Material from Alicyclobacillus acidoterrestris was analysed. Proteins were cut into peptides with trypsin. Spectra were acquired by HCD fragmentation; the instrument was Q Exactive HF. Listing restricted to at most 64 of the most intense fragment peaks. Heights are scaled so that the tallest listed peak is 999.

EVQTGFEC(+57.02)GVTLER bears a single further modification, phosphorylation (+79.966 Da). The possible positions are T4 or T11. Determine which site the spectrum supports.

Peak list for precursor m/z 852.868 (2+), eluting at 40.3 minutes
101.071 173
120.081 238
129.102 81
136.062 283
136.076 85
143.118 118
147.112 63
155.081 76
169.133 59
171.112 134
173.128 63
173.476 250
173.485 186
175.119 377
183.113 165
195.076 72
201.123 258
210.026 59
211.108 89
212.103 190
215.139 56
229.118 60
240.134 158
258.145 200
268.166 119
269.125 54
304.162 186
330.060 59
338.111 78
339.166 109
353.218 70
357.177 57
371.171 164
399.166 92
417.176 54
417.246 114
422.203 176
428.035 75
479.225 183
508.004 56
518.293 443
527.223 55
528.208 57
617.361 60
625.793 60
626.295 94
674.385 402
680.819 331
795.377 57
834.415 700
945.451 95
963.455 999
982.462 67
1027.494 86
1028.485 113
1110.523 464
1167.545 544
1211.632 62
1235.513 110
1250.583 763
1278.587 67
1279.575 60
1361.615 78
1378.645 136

The modification is placed on T4, which gives EVQT(+79.97)GFEC(+57.02)GVTLER. The fragment evidence, y7 at 834.415, y8 at 963.455 and y10 at 1167.545, agrees with T4 but not with T11.

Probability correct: 0.99
Interpreted peaks: 101.071 Q immonium; 120.081 F immonium; 175.119 y1; 201.123 a2; 211.108 b2-H2O; 215.139 int(TL); 229.118 b2; 240.134 int(GVT-H2O); 258.145 int(GVT); 304.162 y2; 339.166 b3-H2O; 357.177 b3; 417.246 y3; 518.293 y4; 617.361 y5; 625.793 y11-H3PO4^2; 674.385 y6; 834.415 y7; 945.451 y8-H2O; 963.455 y8; 1110.523 y9; 1167.545 y10; 1250.583 y11-H3PO4; 1378.645 y12-H3PO4